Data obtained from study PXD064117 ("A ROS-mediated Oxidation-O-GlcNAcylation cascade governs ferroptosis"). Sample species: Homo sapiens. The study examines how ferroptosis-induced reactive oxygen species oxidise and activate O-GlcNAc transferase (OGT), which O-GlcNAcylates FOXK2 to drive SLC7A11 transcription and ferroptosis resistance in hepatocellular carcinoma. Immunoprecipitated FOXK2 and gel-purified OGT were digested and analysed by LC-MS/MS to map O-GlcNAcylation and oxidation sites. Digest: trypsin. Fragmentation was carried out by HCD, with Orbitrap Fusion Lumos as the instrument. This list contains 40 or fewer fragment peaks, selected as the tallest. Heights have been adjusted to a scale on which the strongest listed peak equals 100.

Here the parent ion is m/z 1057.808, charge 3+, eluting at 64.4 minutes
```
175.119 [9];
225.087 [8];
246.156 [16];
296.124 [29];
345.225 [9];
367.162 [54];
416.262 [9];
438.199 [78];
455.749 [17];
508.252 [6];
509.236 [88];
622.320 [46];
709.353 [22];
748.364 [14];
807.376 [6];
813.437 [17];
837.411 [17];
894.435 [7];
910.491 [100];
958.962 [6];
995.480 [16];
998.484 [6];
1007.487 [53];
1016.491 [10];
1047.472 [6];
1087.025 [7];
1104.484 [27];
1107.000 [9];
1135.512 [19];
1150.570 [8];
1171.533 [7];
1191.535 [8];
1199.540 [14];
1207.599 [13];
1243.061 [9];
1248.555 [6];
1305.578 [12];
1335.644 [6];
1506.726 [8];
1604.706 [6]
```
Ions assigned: 175.119 [y1 +R], 246.156 [y2 +A], 345.225 [y3 +V], 416.262 [y4 +A], 813.437 [y8], 910.491 [y9 +P], 455.749 [y9 2+], 1191.535 [y12 +GGS(ph)], 1248.555 [y13 +G], 1305.578 [y14 +G], 1604.706 [y19], 1107.000 [y27 2+], 1135.512 [y28 2+ +G], 1199.540 [y30 2+ +GA], 1243.061 [y31 2+ +S], 1150.570 [y13-H3PO4], 1207.599 [y14-H3PO4], 1506.726 [y19-H3PO4], 958.962 [y25-H3PO4 2+], 1007.487 [y26-H3PO4 2+], 1047.472 [y26-H2O 2+]
Leading candidate: M(ox)AAAAAALSGAGTPPAGGGAGGGGAGGGGS(ph)PPGGWAVAR
Match confidence: 0.85
PTMs: oxidation on M1 and phosphorylation on S30
Chemical formula: C129H204N43O47PS
Theoretical neutral mass: 3170.4353 Da
Bond coverage: 14 of 38
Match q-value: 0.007
Protein match: Forkhead box protein K2 (FOXK2, Q01167)
Residues: 1-39
Residues whose order the peaks leave open: M1-L8, G10-A11, T13-A20, G21-A25, G28-S30, P32-W35